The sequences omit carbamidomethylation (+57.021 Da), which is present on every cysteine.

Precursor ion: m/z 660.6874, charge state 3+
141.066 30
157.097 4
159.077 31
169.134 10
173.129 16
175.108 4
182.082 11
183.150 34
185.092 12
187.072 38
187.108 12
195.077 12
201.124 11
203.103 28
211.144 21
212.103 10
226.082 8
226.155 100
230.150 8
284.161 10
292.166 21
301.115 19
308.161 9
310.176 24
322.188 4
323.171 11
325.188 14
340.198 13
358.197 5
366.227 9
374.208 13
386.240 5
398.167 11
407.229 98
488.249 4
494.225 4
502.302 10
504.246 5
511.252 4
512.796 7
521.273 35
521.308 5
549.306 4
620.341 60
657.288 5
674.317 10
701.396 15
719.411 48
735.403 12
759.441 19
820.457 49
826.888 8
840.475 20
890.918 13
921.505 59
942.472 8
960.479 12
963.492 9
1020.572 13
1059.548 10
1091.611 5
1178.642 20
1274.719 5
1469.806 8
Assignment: GENPIYKSAVTTVVNPKY
Match confidence: 0.99
Mods: none
Theoretical neutral mass: 1979.0364 Da
Neutral mass: 1979.040 Da
Order taken from the database: G1-E2
Peak assignments:
226.155: internal-PK
407.229: y3
620.341: y5
921.505: y8
820.457: y7
719.411: y6
187.072: b2
521.273: y4
183.150: internal-PI-CO
159.077: a2
203.103: internal-TT
310.176: y2
211.144: internal-PI
292.166: y2-H2O
1178.642: y11
840.475: y15++
301.115: b3
173.129: internal-VT-CO
325.188: internal-NPI
340.198: internal-NPK
374.208: internal-PIY
1020.572: y9
735.403: y13++
185.092: internal-TT-H2O
960.479: b9
201.124: internal-VT
398.167: b4
182.082: y1
212.103: internal-NP
502.302: internal-PIYK
674.317: b6
1059.548: b10
1469.806: y13
942.472: b9-H2O
657.288: b6-NH3
386.240: internal-KSAV
1091.611: y10
504.246: y4-NH3
175.108: internal-TT-CO
488.249: internal-NPIY
511.252: b5
494.225: b5-NH3

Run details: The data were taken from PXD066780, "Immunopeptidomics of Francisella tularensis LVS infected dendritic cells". Digestion: none; peptides measured without protease treatment. The instrument was Q Exactive.